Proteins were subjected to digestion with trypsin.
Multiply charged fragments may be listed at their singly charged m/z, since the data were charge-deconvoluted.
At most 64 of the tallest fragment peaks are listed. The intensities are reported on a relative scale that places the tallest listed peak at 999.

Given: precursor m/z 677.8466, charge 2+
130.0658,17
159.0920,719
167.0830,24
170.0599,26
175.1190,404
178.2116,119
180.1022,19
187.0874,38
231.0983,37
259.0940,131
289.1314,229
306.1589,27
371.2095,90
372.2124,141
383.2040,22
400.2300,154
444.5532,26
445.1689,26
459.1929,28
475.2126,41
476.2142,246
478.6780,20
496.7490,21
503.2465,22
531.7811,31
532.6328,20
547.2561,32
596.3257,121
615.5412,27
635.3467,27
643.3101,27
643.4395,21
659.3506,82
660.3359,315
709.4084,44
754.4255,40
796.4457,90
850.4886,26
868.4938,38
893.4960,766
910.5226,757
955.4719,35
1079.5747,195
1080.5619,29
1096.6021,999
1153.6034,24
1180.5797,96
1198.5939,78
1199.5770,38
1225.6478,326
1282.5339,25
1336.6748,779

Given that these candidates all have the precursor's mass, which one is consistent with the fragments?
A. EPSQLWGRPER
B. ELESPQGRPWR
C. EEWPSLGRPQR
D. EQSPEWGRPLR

Pick C, EEWPSLGRPQR. Tally of matched b and y ions: 3 for A, 3 for B, 9 for C and 3 for D.

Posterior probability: 99%
Marked peaks:
| m/z | ion |
|---|---|
| 175.12 | y1 +R |
| 400.23 | y3 +PQ |
| 910.52 | y8 |
| 1096.60 | y9 +W |
| 1225.65 | y10 +E |
| 259.09 | b2 +EE |
| 445.17 | b3 +W |
| 955.47 | b8 |
| 1180.58 | b10 +PQ |
| 383.20 | y3-NH3 |
| 596.33 | y5-NH3 |
| 709.41 | y6-NH3 |
| 796.45 | y7-NH3 |
| 893.50 | y8-NH3 |
| 1079.57 | y9-NH3 |
| 231.10 | a2 |
| 159.09 | imm. W |